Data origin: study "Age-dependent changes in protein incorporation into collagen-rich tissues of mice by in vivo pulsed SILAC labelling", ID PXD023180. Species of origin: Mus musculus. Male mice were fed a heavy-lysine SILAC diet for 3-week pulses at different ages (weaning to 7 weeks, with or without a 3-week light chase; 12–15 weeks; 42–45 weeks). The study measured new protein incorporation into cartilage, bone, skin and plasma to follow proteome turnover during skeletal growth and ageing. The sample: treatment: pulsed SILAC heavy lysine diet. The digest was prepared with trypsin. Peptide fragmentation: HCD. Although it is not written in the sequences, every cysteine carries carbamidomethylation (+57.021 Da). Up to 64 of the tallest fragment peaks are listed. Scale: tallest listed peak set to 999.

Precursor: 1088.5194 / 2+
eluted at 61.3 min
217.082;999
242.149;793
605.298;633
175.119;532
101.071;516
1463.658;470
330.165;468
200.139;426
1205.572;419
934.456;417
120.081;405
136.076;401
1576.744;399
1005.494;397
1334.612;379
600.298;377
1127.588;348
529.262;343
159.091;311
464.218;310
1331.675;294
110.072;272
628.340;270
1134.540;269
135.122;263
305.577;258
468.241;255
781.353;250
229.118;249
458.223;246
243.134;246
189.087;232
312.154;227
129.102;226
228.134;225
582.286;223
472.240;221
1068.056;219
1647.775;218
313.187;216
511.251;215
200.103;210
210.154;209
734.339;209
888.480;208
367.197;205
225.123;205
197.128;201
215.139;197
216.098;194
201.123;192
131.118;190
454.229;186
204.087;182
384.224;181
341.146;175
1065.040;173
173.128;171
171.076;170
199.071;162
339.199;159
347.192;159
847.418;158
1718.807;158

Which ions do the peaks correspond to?
101.07 = immonium Q, 110.07 = immonium H, 135.12 = y(1)-H2O+, 173.13 = internal SL-CO, 189.09 = a(2)+, 199.07 = b(2)-H2O+, 200.10 = internal QA, 201.12 = internal SL, 210.15 = y(2)+, 215.14 = internal EL-CO, 217.08 = b(2)+, 225.12 = internal EL-H2O, 242.15 = internal LQ, 243.13 = internal EL, 312.15 = b(3)-H2O+, 313.19 = internal LQA, 330.17 = b(3)+, 339.20 = y(3)+, 384.22 = internal LQAA, 458.22 = b(4)+, 468.24 = y(4)+, 511.25 = b(5)-H2O+, 529.26 = b(5)+, 582.29 = b(6)-H2O+, 600.30 = b(6)+, 605.30 = y(5)+, 734.34 = y(6)+, 847.42 = y(7)+, 934.46 = y(8)+, 1005.49 = y(9)+, 1134.54 = y(10)+, 1205.57 = y(11)+, 1334.61 = y(12)+, 1463.66 = y(13)+, 1576.74 = y(14)+, 1647.78 = y(15)+, 1718.81 = y(16)+

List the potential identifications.
SELQAALEEAEASLEHEEGK(+6), very strong, 99%

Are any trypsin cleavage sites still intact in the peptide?
None.

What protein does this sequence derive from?
Myosin-1 (Myh1, Q5SX40), residues 1545 to 1564.

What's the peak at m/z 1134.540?
That peak, m/z 1134.540, is y(10)+: the last 10 residues (EASLEHEEGK), charge 1+.

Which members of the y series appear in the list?
y2, y3, y4, y5, y6, y7, y8, y9, y10, y11, y12, y13, y14, y15 and y16.